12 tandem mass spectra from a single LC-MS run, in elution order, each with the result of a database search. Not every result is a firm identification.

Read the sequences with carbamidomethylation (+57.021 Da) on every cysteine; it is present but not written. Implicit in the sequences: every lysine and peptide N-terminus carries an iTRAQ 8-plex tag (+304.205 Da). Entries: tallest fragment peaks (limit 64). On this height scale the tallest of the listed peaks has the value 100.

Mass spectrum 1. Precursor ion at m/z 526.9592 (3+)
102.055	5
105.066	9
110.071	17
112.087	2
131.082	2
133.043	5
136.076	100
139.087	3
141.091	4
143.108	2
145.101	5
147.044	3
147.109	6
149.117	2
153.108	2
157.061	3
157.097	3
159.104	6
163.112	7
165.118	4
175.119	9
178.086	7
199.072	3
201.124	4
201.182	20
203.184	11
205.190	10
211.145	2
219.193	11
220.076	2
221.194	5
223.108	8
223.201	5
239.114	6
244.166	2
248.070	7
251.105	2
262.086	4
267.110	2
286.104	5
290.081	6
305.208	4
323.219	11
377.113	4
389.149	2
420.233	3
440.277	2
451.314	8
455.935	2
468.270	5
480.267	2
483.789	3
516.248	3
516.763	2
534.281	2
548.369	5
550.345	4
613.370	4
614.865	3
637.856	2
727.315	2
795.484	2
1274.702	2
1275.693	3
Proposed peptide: unknown
Neutral mass: 1577.856 Da

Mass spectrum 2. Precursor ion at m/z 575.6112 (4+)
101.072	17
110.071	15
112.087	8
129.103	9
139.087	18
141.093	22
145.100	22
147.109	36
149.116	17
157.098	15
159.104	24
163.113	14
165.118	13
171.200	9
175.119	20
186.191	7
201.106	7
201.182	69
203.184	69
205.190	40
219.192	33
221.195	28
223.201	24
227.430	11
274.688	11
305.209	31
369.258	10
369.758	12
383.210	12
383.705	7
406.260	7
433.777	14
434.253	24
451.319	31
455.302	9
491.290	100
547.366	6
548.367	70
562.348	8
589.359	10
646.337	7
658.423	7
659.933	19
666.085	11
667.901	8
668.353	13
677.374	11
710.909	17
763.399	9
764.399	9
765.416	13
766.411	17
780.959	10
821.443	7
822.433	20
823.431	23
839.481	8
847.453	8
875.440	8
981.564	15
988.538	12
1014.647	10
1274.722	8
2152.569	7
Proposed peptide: EKDPQKLPK
Reliability: tentative, 60%
Neutral mass: 2298.416 Da
Fragment assignments:
- immonium Q, 101.072
- y2++, 274.688
- cleaved tag, 305.209
- a1, 406.260
- b2++, 433.777
- b1, 434.253
- y1, 451.319
- b3++, 491.290
- y2, 548.367
- y6++, 659.933
- b3, 981.564

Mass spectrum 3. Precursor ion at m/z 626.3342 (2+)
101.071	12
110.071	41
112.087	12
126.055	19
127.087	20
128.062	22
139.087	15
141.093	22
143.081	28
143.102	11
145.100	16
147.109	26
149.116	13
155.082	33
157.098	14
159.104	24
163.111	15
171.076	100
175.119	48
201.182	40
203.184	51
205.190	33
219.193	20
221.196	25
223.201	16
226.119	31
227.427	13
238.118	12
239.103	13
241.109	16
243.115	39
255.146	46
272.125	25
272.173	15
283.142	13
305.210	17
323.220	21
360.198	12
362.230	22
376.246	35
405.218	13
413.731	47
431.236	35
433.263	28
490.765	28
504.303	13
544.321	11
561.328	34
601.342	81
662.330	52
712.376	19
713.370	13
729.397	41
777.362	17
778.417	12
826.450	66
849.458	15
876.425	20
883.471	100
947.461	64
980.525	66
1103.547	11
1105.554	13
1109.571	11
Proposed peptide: AVDTSAMPR
Reliability: fairly confident, 90%
Molecular formula: C45[13C]7H90N15[15N]O17S
Neutral mass: 1250.654 Da
Fragment assignments:
- immonium R-NH3, 112.087
- y1, 175.119
- y2-NH3, 255.146
- y2, 272.173
- b1, 376.246
- y6, 662.330
- y7, 777.362
- b5, 778.417
- b6, 849.458
- y8, 876.425

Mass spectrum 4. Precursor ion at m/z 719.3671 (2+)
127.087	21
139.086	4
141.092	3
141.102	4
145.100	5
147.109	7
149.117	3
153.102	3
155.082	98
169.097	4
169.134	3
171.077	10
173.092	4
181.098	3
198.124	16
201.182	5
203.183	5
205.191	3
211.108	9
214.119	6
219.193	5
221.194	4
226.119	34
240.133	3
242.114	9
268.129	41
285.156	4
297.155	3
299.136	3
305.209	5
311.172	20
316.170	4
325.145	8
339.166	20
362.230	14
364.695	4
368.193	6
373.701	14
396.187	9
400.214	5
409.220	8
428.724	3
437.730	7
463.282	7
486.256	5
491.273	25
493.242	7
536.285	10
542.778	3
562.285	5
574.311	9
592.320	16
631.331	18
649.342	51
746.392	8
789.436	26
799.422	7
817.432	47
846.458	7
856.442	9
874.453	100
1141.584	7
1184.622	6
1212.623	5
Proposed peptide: none found
Neutral mass: 1436.720 Da

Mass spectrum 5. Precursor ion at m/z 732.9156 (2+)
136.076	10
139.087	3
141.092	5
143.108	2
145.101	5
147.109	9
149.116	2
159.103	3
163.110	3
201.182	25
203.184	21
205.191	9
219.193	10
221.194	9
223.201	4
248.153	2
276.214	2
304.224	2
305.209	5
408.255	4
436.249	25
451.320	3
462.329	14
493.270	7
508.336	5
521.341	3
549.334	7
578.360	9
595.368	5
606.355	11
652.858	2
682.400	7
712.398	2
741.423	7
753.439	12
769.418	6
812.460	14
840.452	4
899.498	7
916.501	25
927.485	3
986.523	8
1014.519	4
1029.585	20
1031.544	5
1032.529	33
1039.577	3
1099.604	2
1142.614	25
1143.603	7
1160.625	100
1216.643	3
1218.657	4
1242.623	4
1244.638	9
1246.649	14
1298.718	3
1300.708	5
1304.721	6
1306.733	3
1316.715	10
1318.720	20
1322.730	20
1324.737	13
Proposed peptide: MLGFNM(ox)K
Reliability: doubtful, 35%
Neutral mass: 1463.817 Da
Fragment assignments:
- a1, 408.255
- b1, 436.249
- y1, 451.320
- a2, 521.341
- b2, 549.334
- a3, 578.360
- b3, 606.355
- y3, 712.398
- b4, 753.439
- y5, 916.501
- b6, 1014.519
- y6, 1029.585

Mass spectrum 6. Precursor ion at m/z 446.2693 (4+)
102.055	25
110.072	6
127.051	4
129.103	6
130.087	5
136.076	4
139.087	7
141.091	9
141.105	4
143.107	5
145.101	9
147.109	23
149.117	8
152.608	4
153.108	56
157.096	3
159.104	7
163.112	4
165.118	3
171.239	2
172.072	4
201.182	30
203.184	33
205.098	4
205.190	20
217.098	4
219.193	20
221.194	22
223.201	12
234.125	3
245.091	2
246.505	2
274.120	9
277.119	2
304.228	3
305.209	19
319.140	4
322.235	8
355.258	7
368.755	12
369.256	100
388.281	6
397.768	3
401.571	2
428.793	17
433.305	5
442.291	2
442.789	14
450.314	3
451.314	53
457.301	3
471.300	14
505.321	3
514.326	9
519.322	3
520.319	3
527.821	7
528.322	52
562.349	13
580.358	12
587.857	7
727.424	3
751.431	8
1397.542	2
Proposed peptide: KFGNFEK
Reliability: fairly confident, 95%
Molecular formula: C62[13C]21H132N19[15N]3O20
From protein: Antiviral innate immune response receptor RIG-I (RIGI, A0A8C2R0L0)
Protein positions: 951-957
Neutral mass: 1781.048 Da
Fragment assignments:
- immonium E, 102.055
- cleaved tag, 305.209
- b1++, 369.256
- y1-H2O, 433.305
- b2++, 442.789
- y1, 451.314
- b3++, 471.300
- b4++, 528.322
- y2-H2O, 562.349
- y2, 580.358
- y3, 727.424

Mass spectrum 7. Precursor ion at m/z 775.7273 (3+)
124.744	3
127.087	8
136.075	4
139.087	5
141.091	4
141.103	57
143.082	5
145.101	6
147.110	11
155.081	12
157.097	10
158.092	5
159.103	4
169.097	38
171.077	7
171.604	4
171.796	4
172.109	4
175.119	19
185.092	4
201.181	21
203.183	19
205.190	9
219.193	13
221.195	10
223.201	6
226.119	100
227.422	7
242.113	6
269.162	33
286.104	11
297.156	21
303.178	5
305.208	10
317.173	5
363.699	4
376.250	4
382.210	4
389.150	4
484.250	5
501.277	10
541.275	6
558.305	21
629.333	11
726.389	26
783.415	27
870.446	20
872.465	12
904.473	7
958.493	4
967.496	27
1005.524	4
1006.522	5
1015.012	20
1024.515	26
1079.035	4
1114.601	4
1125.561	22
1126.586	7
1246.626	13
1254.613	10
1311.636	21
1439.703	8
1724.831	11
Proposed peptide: unassigned
Neutral mass: 2324.160 Da

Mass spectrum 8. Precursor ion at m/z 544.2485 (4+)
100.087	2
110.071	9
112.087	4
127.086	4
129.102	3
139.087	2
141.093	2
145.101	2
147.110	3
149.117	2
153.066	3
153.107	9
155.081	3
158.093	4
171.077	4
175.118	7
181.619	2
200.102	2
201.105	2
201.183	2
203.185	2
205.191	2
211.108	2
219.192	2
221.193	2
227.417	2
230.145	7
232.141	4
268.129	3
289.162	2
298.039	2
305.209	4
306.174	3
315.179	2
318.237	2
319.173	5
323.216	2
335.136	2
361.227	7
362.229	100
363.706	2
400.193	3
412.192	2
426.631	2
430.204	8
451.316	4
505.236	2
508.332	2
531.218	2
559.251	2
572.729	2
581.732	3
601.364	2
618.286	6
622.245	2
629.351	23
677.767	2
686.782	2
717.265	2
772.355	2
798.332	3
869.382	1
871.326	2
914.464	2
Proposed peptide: no peptide assigned
Neutral mass: 2172.965 Da

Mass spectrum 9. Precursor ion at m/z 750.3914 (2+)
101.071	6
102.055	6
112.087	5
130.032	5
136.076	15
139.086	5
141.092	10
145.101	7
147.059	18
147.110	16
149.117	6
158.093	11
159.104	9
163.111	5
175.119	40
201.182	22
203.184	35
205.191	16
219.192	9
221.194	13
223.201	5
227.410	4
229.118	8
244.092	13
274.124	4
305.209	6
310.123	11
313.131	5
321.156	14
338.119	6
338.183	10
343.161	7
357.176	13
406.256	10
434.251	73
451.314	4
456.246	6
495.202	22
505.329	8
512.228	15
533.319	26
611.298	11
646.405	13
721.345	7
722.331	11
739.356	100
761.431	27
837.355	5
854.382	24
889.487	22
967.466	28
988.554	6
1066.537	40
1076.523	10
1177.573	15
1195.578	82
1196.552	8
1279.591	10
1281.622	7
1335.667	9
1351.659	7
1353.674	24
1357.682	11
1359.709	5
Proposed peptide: none found
Neutral mass: 1498.768 Da

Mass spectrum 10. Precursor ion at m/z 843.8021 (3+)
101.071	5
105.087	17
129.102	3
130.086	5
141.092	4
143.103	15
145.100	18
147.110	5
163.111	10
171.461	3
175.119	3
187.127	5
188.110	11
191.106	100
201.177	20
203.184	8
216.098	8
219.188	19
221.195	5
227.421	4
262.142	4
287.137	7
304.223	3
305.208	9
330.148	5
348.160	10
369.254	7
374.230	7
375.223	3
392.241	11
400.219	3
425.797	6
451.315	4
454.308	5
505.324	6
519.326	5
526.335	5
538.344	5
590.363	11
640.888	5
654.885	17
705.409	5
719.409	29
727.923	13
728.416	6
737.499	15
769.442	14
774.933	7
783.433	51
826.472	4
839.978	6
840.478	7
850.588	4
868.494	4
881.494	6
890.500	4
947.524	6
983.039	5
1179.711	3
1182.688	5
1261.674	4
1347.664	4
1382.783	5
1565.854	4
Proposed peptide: no reliable match
Neutral mass: 2528.384 Da

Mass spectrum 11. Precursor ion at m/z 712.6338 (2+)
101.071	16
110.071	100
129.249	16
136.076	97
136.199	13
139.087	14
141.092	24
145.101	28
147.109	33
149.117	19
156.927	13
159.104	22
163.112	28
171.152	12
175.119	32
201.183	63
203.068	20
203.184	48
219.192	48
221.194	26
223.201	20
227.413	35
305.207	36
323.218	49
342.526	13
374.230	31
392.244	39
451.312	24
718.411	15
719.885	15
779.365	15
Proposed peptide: no peptide assigned
Neutral mass: 1423.253 Da

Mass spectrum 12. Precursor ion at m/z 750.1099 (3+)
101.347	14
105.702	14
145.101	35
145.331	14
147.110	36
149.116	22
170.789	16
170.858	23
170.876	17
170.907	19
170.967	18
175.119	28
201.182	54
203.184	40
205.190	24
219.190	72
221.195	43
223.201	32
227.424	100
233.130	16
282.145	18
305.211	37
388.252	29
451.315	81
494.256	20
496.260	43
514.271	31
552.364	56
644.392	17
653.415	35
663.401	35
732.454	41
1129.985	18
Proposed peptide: no peptide assigned
Neutral mass: 2247.308 Da

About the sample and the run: The material is from Capra hircus. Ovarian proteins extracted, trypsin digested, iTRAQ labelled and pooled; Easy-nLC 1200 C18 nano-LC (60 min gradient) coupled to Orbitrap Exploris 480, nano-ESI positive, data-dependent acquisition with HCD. Sample details: strain: Anhui white goat; material: ovary; itraq mix: prepubertal and pubertal ovaries. Proteins were proteolysed with trypsin.